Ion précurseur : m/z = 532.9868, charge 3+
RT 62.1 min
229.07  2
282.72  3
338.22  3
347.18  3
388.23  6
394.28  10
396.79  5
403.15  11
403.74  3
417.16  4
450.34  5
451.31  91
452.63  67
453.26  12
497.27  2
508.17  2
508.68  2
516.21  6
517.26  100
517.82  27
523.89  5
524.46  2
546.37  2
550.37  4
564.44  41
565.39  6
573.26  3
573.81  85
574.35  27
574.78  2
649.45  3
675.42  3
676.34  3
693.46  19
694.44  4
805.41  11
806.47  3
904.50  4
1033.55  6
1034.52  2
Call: (+304.21)-AGAATEVELK(+304.21)
Chance of being right: 0.99
Monoisotopic mass: 1595.9380 Da
Precursor mass error: +0.4 ppm
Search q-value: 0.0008
Observed mass: 1595.939 Da
Stretches of unproven order: A1-E6
Peak labels:
y1	451.31
y2	564.44
y2^2	282.72
y3	693.46
y3^2	347.18
y4^2	396.79
b6	805.41
b6^2	403.15
b7	904.50
b7^2	452.63
b8	1033.55
b8^2	517.26
b9^2	573.81
y2-H2O	546.37
y3-H2O	675.42
b6-H2O^2	394.28
y2 M+1	565.39
y3 M+1	694.44
b6 M+1	806.47
b8 M+1	1034.52

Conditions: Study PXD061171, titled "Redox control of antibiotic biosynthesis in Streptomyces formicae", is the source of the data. Taxon: Streptomyces formicae. enzyme=trypsin. MS/MS on Orbitrap Eclipse, fragmentation by CID. Fragments were measured at unit resolution, so match them within 0.5 m/z.